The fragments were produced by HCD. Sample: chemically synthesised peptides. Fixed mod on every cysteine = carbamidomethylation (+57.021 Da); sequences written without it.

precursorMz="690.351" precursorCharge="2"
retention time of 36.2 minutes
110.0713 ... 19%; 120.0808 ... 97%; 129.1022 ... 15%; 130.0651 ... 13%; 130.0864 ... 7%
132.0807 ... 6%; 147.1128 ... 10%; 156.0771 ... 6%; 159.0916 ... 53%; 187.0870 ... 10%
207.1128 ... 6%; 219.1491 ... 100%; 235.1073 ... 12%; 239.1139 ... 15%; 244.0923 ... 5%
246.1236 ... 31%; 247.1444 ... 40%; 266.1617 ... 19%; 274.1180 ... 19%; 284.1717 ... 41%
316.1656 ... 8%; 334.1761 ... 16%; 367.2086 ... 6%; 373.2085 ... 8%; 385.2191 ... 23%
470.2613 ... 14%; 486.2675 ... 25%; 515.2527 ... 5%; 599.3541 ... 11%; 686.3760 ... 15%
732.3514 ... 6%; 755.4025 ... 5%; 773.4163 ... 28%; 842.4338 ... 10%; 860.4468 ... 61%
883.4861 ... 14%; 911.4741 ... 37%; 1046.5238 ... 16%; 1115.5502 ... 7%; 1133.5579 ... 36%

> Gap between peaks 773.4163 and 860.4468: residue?
The gap is 87.0305, which matches serine (S), residue mass 87.0320.

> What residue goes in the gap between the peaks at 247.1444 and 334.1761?
The interval measures 87.0317 and matches serine (S), residue mass 87.0320.

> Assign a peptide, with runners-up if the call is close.
VFSWSSSLTTHK
Certainty: almost certain

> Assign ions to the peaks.
immonium H: 110.0713
immonium F: 120.0808
y1-H2O: 129.1022
y1-NH3: 130.0864
y1: 147.1128
immonium W: 159.0916
int FS-CO: 207.1128
a2: 219.1491
int FS: 235.1073
int TH: 239.1139
int SW-CO: 246.1236
b2: 247.1444
y2-H2O: 266.1617
int SW: 274.1180
y2: 284.1717
b3-H2O: 316.1656
b3: 334.1761
y3-H2O: 367.2086
y3: 385.2191
y4: 486.2675
y9-NH3++: 515.2527
y5: 599.3541
y6: 686.3760
y7-H2O: 755.4025
y7: 773.4163
y8-H2O: 842.4338
y8: 860.4468
y9: 1046.5238
y10-H2O: 1115.5502
y10: 1133.5579

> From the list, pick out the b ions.
b2 and b3.